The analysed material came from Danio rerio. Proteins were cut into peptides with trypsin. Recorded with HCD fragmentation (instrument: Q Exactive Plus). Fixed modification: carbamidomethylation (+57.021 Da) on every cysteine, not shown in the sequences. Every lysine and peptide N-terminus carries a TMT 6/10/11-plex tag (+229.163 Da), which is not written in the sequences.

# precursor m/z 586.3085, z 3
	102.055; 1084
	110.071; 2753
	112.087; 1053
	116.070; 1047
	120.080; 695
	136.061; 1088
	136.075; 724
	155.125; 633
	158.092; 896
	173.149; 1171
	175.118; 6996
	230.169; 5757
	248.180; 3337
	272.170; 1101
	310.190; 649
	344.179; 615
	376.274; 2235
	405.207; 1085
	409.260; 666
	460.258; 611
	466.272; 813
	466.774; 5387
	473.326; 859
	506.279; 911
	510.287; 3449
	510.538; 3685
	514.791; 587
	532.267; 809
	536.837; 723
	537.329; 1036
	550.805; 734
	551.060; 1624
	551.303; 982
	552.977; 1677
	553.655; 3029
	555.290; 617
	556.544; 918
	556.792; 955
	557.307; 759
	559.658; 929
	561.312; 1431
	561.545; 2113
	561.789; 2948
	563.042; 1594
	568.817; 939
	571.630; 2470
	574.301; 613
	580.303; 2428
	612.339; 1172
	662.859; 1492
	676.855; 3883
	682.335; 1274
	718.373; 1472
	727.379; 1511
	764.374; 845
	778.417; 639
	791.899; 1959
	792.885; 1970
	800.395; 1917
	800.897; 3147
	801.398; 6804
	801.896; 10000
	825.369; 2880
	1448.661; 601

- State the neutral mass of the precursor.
  That works out to 1755.904 Da: (m/z − 1.00728) × 3.

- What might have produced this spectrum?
    TEKDFGSETER	almost certain, 99%

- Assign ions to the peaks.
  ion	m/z
y1	175.118
tag ion	230.169
b4++	466.774
b8++	676.855
y7	825.369
parent-H2O+++	580.303
b10++	791.899
b9++	727.379
b9-H2O++	718.373
b7++	612.339
y3	405.207
imm E	102.055
imm R-NH3	112.087
b6++	568.817
y1-NH3	158.092
imm F	120.080
b3++	409.260
b2	460.258